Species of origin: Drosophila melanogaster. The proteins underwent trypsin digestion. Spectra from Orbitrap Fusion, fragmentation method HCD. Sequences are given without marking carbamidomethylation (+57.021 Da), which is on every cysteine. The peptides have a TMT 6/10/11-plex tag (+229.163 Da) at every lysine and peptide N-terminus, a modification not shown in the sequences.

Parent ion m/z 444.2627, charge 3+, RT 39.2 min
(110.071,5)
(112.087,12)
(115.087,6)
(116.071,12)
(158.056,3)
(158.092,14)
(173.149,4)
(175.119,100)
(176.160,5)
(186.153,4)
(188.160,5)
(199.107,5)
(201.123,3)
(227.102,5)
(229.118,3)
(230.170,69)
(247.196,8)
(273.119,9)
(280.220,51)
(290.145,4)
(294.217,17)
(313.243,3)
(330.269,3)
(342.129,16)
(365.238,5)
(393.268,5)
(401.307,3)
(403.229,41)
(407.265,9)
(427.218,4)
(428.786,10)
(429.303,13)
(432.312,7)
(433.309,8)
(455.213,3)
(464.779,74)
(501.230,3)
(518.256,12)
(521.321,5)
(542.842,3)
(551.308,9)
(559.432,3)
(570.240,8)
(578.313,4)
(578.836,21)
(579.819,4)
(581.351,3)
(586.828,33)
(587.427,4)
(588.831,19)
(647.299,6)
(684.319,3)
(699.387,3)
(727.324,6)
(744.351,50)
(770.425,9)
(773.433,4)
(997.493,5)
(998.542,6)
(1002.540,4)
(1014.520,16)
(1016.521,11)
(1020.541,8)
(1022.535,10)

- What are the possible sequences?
  KPEDLDR, 99%

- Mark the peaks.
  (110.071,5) ?
(112.087,12) imm(R-NH3)
(115.087,6) ?
(116.071,12) ?
(158.056,3) ?
(158.092,14) y1-NH3
(173.149,4) ?
(175.119,100) y1
(176.160,5) ?
(186.153,4) ?
(188.160,5) ?
(199.107,5) internal-PE-CO
(201.123,3) internal-DL-CO
(227.102,5) internal-PE
(229.118,3) internal-DL
(230.170,69) intact tag
(247.196,8) ?
(273.119,9) y2-NH3
(280.220,51) ?
(290.145,4) y2
(294.217,17) b1(2+)
(313.243,3) ?
(330.269,3) ?
(342.129,16) internal-PED
(365.238,5) ?
(393.268,5) ?
(401.307,3) ?
(403.229,41) y3
(407.265,9) b3(2+)
(427.218,4) ?
(428.786,10) ?
(429.303,13) ?
(432.312,7) ?
(433.309,8) ?
(455.213,3) internal-PEDL
(464.779,74) b4(2+)
(501.230,3) y4-NH3
(518.256,12) y4
(521.321,5) b5(2+)
(542.842,3) ?
(551.308,9) ?
(559.432,3) a1
(570.240,8) internal-PEDLD
(578.313,4) ?
(578.836,21) b6(2+)
(579.819,4) ?
(581.351,3) ?
(586.828,33) ?
(587.427,4) b1
(588.831,19) ?
(647.299,6) y5
(684.319,3) ?
(699.387,3) ?
(727.324,6) y6-NH3
(744.351,50) y6
(770.425,9) ?
(773.433,4) ?
(997.493,5) ?
(998.542,6) ?
(1002.540,4) ?
(1014.520,16) ?
(1016.521,11) ?
(1020.541,8) ?
(1022.535,10) ?

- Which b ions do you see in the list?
  b1, b3, b4, b5 and b6.

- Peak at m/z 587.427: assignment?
  The peak at m/z 587.427 belongs to b1, i.e. the first residue (K), charge 1+.